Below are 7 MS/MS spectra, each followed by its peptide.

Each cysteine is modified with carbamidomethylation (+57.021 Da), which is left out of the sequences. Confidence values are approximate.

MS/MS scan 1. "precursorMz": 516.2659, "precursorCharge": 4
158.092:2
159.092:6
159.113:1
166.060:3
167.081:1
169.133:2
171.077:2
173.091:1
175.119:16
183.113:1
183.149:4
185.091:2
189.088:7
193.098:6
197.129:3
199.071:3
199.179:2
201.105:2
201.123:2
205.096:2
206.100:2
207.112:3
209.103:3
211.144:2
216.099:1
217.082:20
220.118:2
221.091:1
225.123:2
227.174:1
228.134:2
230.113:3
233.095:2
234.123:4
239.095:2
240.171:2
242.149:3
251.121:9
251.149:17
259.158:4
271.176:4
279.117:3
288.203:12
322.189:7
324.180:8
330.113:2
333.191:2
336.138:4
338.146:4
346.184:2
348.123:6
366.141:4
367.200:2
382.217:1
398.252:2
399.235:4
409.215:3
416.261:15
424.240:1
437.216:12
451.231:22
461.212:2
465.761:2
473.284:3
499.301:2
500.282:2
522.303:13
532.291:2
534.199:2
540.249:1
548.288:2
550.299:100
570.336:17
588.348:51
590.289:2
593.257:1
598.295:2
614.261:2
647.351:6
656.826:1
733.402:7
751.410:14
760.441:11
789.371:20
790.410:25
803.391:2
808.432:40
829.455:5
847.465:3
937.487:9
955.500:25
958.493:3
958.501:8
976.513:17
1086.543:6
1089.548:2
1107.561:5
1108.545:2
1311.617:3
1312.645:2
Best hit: IHAEVPLSEMFGYATQLR 99%
PTMs: none | Matched intensity: 81% | Residues the ladder does not order: I1-H2
Annotation:
| m/z | ion |
|---|---|
| 158.09 | y1-17 |
| 169.13 | VP-28 internal |
| 173.09 | AT internal |
| 175.12 | y1 |
| 183.11 | LS-18 internal |
| 183.15 | PL-28 internal |
| 189.09 | SE-28 internal |
| 193.10 | GY-28 internal |
| 197.13 | VP internal |
| 199.07 | SE-18 internal |
| 201.12 | LS internal |
| 205.10 | FG internal |
| 209.10 | HA internal |
| 211.14 | PL internal |
| 217.08 | SE internal |
| 221.09 | GY internal |
| 230.11 | TQ internal |
| 242.15 | QL internal |
| 251.12 | MF-28 internal |
| 251.15 | b2 |
| 259.16 | y4^2 |
| 271.18 | y2-17 |
| 279.12 | MF internal |
| 288.20 | y2 |
| 322.19 | b3 |
| 324.18 | b6^2 |
| 330.11 | SEM-18 internal |
| 336.14 | MFG internal |
| 338.15 | HAE internal |
| 348.12 | SEM internal |
| 367.20 | y6-18^2 |
| 398.25 | y3-18 |
| 399.24 | y3-17 |
| 416.26 | y3 |
| 424.24 | b8^2 |
| 437.22 | HAEV internal |
| 451.23 | b4 |
| 499.30 | y4-18 |
| 500.28 | y4-17 |
| 522.30 | a5 |
| 532.29 | b5-18 |
| 550.30 | b5 |
| 570.34 | y5-18 |
| 588.35 | y5 |
| 647.35 | b6 |
| 733.40 | y6-18 |
| 751.41 | y6 |
| 760.44 | b7 |
| 808.43 | y7 |
| 829.46 | b8-18 |
| 847.47 | b8 |
| 937.49 | y8-18 |
| 955.50 | y8 |
| 958.50 | b9-18 |
| 976.51 | b9 |
| 1086.54 | y9 |
| 1089.55 | b10-18 |
| 1107.56 | b10 |

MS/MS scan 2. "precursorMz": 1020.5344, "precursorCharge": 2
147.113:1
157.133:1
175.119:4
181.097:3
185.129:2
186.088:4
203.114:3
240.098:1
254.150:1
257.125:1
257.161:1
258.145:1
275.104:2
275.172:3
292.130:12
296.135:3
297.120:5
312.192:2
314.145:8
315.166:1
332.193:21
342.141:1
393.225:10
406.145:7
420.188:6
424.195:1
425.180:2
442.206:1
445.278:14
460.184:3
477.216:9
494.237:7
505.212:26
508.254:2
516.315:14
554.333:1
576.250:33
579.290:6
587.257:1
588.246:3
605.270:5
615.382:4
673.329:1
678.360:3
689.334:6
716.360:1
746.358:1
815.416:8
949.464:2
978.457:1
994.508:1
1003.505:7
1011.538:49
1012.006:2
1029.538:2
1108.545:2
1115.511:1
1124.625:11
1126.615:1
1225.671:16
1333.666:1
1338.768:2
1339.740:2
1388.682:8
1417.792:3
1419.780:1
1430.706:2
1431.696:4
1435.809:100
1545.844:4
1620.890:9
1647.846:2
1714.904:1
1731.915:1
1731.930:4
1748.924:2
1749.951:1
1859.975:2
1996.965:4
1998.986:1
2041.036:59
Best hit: YQQGQPLTLPVHVADAFR 99%
PTMs: none | Matched intensity: 51% | Residues the ladder does not order: Y1-Q2, P10-V11, A16-F17
Annotation:
| m/z | ion |
|---|---|
| 175.12 | y1 |
| 186.09 | QG internal |
| 257.13 | QQ internal |
| 275.10 | b2-17 |
| 292.13 | b2 |
| 312.19 | PLT internal |
| 314.15 | QQG internal |
| 393.23 | y3 |
| 420.19 | b3 |
| 442.21 | QQGQ internal |
| 460.18 | b4-17 |
| 477.22 | b4 |
| 508.25 | y4 |
| 579.29 | y5 |
| 587.26 | b5-18 |
| 588.25 | b5-17 |
| 605.27 | b5 |
| 678.36 | y6 |
| 815.42 | b7 |
| 994.51 | y9-17 |
| 1011.54 | y9 |
| 1029.54 | b9 |
| 1124.63 | y10 |
| 1225.67 | b11 |
| 1338.77 | y12 |
| 1417.79 | y13-18 |
| 1435.81 | y13 |
| 1545.84 | y14-18 |
| 1620.89 | y15 |
| 1647.85 | b15 |
| 1731.92 | y16-17 |
| 1859.98 | y17-17 |

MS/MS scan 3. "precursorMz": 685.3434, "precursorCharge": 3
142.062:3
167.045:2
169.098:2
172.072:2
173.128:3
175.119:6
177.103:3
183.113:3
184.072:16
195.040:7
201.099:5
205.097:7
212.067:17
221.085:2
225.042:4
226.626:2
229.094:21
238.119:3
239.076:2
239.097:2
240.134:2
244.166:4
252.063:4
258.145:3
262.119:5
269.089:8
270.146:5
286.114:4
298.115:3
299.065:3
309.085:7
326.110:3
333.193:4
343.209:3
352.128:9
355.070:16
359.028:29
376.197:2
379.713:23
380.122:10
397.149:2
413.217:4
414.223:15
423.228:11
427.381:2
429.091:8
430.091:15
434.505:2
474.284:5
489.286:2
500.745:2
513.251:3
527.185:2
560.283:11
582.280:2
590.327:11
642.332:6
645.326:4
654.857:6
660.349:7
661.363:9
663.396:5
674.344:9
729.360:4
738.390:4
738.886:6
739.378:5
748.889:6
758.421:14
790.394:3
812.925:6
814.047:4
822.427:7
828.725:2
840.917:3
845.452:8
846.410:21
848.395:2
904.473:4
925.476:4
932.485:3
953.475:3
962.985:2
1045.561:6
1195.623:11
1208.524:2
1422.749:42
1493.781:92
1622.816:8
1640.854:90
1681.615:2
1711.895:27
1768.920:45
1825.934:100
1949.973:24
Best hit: NNGGAFANINRPVSGATHEK 99%
PTMs: none | Matched intensity: 52% | Residues the ladder does not order: N10-R11, P12-V13, S14-T17, H18-K20
Annotation:
| m/z | ion |
|---|---|
| 172.07 | NG internal |
| 201.10 | a2 |
| 212.07 | b2-17 |
| 229.09 | b2 |
| 258.15 | y2-18 |
| 269.09 | b3-17 |
| 286.11 | b3 |
| 326.11 | b4-17 |
| 397.15 | b5-17 |
| 413.22 | y3 |
| 654.86 | y12^2 |
| 729.36 | y7 |
| 738.39 | y14-18^2 |
| 738.89 | y14-17^2 |
| 904.47 | y18-18^2 |
| 925.48 | y9 |
| 1195.62 | y11 |
| 1422.75 | y13 |
| 1493.78 | y14 |
| 1640.85 | y15 |
| 1711.90 | y16 |
| 1768.92 | y17 |
| 1825.93 | y18 |

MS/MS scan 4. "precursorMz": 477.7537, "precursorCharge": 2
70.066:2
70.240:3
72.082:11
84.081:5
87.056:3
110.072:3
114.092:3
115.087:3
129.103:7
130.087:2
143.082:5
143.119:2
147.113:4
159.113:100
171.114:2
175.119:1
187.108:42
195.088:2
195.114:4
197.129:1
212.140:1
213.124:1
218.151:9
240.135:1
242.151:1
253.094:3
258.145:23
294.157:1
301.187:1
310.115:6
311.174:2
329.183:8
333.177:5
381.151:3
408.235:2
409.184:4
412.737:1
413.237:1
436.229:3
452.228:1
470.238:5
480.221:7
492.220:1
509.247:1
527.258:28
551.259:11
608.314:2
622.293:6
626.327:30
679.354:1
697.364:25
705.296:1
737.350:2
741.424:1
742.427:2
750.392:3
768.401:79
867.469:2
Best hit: SVAAVGHDAK 99%
PTMs: none | Matched intensity: 88% | Residues the ladder does not order: none
Annotation:
| m/z | ion |
|---|---|
| 72.08 | imm V |
| 84.08 | imm K-17 |
| 110.07 | imm H |
| 115.09 | AA-28 internal |
| 129.10 | y1-18 |
| 130.09 | y1-17 |
| 143.08 | AA internal |
| 143.12 | VA-28 internal |
| 147.11 | y1 |
| 159.11 | a2 |
| 171.11 | VA internal |
| 187.11 | b2 |
| 195.09 | GH internal |
| 218.15 | y2 |
| 240.14 | b3-18 |
| 242.15 | VAA internal |
| 253.09 | HD internal |
| 258.15 | b3 |
| 294.16 | VGH internal |
| 301.19 | a4 |
| 310.12 | GHD internal |
| 311.17 | b4-18 |
| 329.18 | b4 |
| 333.18 | y3 |
| 381.15 | GHDA internal |
| 409.18 | VGHD internal |
| 452.23 | y4-18 |
| 470.24 | y4 |
| 509.25 | y5-18 |
| 527.26 | y5 |
| 608.31 | y6-18 |
| 626.33 | y6 |
| 679.35 | y7-18 |
| 697.36 | y7 |
| 750.39 | y8-18 |
| 768.40 | y8 |
| 867.47 | y9 |

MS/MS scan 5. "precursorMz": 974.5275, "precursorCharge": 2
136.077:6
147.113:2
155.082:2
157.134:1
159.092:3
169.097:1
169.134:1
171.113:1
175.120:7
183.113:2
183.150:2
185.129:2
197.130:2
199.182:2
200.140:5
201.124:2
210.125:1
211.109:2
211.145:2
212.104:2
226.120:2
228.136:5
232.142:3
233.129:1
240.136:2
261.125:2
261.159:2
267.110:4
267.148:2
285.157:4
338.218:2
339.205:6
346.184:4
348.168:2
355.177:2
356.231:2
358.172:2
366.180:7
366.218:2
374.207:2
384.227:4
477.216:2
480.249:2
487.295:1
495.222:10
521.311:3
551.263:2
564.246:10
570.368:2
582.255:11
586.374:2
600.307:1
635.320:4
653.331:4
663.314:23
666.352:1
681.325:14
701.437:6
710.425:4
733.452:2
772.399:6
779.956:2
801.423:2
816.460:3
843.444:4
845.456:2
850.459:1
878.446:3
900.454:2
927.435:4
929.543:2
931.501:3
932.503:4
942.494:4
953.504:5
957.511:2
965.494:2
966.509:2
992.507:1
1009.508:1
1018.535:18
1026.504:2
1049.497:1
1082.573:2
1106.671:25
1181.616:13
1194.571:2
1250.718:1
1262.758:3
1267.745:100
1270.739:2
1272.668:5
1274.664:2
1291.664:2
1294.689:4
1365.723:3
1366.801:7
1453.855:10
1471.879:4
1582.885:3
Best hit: LDHESVPQLIDNLLSVR 99%
PTMs: none | Matched intensity: 52% | Species: Enterobacter cloacae | Residues the ladder does not order: L1-H3, P7-L9, N12-V16
Annotation:
| m/z | ion |
|---|---|
| 169.13 | VP-28 internal |
| 175.12 | y1 |
| 197.13 | VP internal |
| 200.14 | NL-28 internal |
| 201.12 | a2 |
| 211.11 | b2-18 |
| 226.12 | PQ internal |
| 228.14 | NL internal |
| 267.11 | HE internal |
| 339.21 | PQL internal |
| 348.17 | b3-18 |
| 366.18 | b3 |
| 477.22 | b4-18 |
| 495.22 | b4 |
| 564.25 | b5-18 |
| 570.37 | y5-17 |
| 582.26 | b5 |
| 653.33 | a6 |
| 663.31 | b6-18 |
| 681.33 | b6 |
| 701.44 | y6 |
| 816.46 | y7 |
| 929.54 | y8 |
| 1250.72 | y11-17 |
| 1267.75 | y11 |
| 1366.80 | y12 |
| 1453.86 | y13 |
| 1582.89 | y14 |

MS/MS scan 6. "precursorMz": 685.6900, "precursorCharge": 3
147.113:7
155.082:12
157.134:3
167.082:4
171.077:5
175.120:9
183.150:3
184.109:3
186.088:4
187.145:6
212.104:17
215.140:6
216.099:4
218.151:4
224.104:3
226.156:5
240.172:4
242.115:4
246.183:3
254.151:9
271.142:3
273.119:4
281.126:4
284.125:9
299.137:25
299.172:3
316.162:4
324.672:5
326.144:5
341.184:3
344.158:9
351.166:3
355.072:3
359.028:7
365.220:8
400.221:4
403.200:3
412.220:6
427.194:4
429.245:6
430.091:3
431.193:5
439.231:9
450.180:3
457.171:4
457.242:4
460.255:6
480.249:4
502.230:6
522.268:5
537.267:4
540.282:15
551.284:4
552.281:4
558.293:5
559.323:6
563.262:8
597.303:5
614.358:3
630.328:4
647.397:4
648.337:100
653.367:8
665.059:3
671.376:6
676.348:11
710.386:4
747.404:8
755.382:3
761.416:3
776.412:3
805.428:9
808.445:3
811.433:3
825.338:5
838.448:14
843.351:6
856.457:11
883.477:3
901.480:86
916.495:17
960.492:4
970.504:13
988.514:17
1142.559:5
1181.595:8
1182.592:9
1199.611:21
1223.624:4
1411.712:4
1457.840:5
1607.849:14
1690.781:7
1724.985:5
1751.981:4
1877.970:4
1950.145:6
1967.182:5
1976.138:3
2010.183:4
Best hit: AGSGALTLGQPNSPGVPADFAK 99%
PTMs: none | Matched intensity: 69% | Species: Enterobacter cloacae | Residues the ladder does not order: A1-S3, G9-Q10, P11-N12, P14-G15
Annotation:
| m/z | ion |
|---|---|
| 147.11 | y1 |
| 155.08 | PG internal |
| 184.11 | PN-28 internal |
| 186.09 | GQ internal |
| 187.15 | LT-28 internal |
| 212.10 | PN internal |
| 215.14 | LT internal |
| 216.10 | b3 |
| 218.15 | y2 |
| 224.10 | SPG-18 internal |
| 242.12 | SPG internal |
| 254.15 | PGV internal |
| 273.12 | b4 |
| 281.13 | PNS-18 internal |
| 284.13 | PAD internal |
| 299.14 | PNS internal |
| 299.17 | LGQ internal |
| 316.16 | y6-17^2 |
| 324.67 | y6^2 |
| 326.14 | b5-18 |
| 341.18 | SPGV internal |
| 344.16 | b5 |
| 365.22 | y3 |
| 400.22 | TLGQ internal |
| 427.19 | QPNS internal |
| 429.25 | a6 |
| 431.19 | PADF internal |
| 439.23 | b6-18 |
| 457.24 | b6 |
| 480.25 | y4 |
| 502.23 | PADFA internal |
| 537.27 | PGVPAD internal |
| 540.28 | b7-18 |
| 551.28 | y5 |
| 552.28 | PNSPGV internal |
| 558.29 | b7 |
| 630.33 | y6-18 |
| 648.34 | y6 |
| 653.37 | b8-18 |
| 671.38 | b8 |
| 710.39 | b9-18 |
| 747.40 | y7 |
| 838.45 | b10-18 |
| 856.46 | b10 |
| 883.48 | y9-18 |
| 901.48 | y9 |
| 970.50 | y10-18 |
| 988.51 | y10 |
| 1181.60 | y12-18 |
| 1182.59 | y12-17 |
| 1199.61 | y12 |

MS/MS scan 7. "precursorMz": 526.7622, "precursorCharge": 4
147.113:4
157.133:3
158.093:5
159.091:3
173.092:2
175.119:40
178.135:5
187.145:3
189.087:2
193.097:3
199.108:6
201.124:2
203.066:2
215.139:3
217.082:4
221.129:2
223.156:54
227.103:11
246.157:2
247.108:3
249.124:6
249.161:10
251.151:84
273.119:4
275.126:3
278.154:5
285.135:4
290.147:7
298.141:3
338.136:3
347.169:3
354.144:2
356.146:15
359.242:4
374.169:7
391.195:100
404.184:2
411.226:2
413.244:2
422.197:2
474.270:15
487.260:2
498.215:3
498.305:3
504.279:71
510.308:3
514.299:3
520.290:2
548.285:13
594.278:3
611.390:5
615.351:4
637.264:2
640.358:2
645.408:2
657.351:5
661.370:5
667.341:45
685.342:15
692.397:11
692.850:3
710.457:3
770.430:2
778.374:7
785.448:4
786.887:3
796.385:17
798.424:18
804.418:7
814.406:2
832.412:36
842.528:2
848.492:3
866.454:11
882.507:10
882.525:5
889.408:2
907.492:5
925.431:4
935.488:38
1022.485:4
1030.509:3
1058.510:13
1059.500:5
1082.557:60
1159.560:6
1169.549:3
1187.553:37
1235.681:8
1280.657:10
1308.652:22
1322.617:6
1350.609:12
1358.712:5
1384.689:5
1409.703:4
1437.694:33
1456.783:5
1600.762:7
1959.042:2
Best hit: HLPEAIHHFPEEYITDR 99%
PTMs: none | Matched intensity: 70% | Species: Enterobacter cloacae | Residues the ladder does not order: H1-L2, P3-E4
Annotation:
| m/z | ion |
|---|---|
| 158.09 | y1-17 |
| 175.12 | y1 |
| 187.15 | IT-28 internal |
| 189.09 | TD-28 internal |
| 199.11 | PE-28 internal |
| 215.14 | IT internal |
| 217.08 | TD internal |
| 223.16 | a2 |
| 227.10 | PE internal |
| 251.15 | b2 |
| 273.12 | y2-17 |
| 275.13 | HH internal |
| 285.14 | HF internal |
| 290.15 | y2 |
| 298.14 | PEA internal |
| 338.14 | PEE-18 internal |
| 356.15 | PEE internal |
| 374.17 | y3-17 |
| 391.20 | y3 |
| 411.23 | LPEA internal |
| 422.20 | HHF internal |
| 504.28 | y4 |
| 520.29 | a5 |
| 548.29 | b5 |
| 661.37 | b6 |
| 667.34 | y5 |
| 685.34 | PEAIHH internal |
| 770.43 | a7 |
| 778.37 | y6-18 |
| 796.39 | y6 |
| 798.42 | b7 |
| 814.41 | y13^2 |
| 907.49 | a8 |
| 925.43 | y7 |
| 935.49 | b8 |
| 1022.49 | y8 |
| 1082.56 | b9 |
| 1169.55 | y9 |
| 1280.66 | a11 |
| 1308.65 | b11 |
| 1409.70 | a12 |
| 1437.69 | b12 |
| 1600.76 | b13 |

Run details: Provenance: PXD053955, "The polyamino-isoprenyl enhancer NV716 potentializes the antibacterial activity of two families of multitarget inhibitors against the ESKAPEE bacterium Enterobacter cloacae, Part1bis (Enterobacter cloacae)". The sample analysed here came from Enterobacter cloacae. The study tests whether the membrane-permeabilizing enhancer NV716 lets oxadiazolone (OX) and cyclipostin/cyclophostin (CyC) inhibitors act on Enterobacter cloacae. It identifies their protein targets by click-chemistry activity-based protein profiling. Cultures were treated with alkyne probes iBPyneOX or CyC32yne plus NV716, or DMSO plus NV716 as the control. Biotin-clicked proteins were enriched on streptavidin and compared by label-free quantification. Enzyme used for proteolysis: trypsin. Spectrometer: Q Exactive Plus. Processing: isotope clusters collapsed and converted to charge 1; other peaks left as measured.